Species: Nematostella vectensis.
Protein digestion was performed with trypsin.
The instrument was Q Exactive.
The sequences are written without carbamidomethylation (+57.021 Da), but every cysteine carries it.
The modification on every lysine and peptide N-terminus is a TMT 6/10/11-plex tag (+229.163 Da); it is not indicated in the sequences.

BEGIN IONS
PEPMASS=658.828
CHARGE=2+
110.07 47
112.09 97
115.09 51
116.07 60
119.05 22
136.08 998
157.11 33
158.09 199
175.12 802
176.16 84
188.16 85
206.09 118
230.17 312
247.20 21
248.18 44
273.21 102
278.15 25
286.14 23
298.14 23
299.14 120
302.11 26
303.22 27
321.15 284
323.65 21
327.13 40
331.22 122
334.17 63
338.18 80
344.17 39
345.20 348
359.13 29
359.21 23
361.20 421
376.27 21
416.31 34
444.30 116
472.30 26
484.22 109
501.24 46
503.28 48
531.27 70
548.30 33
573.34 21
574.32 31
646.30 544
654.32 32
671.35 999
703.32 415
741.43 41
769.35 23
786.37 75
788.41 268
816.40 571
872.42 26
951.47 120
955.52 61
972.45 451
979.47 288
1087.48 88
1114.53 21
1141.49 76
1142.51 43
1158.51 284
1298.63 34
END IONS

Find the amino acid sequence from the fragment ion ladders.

The precursor's neutral mass is 1315.641 Da, given m/z 658.828 and charge 2+.

In the y series, reading runs from the C-terminus and begins at water plus a proton (19.018):
y1 175.12: +156.10 = R
y2 338.18: +163.06 = Y
y3 501.24: +163.06 = Y
y5 671.35: +170.11 = a gap, perhaps A + V, or G + L/I
y6 786.37: +115.02 = D
y7 972.45: +186.08 = W
From the last y ion to the intact peptide (MH+): 344.20 = D with the terminal +229.16

b fragments, read from the N-terminus, starting with one proton (1.007):
b1 345.20: +344.19 = D with the terminal +229.16
b2 531.27: +186.07 = W
b3 646.30: +115.03 = D
b4 703.32: +57.02 = G
b5 816.40: +113.08 = L/I
b6 979.47: +163.07 = Y
From the end of the b ladder to the whole peptide (MH+, less water): 319.17 = a gap, perhaps R + Y

Matched peptide: DWDGLYYR. Calculated mass: 1315.640 Da. The mass differences alone cannot distinguish L from I.

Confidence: 0.99
Explained peaks:
671.35	y5
136.08	imm. Y
175.12	y1
816.40	b5
646.30	b3
972.45	y7
703.32	b4
345.20	b1
230.17	intact tag
979.47	b6
321.15	y2-NH3
788.41	a5
158.09	y1-NH3
951.47	a6
299.14	int(YY-CO)
484.22	y3-NH3
112.09	imm. R-NH3
338.18	y2
786.37	y6
531.27	b2
334.17	int(GLY)
503.28	a2
501.24	y3
327.13	int(YY)
157.11	y1-H2O
654.32	y5-NH3
359.13	int(WDG)
302.11	int(WD)
286.14	int(DGL)
769.35	y6-NH3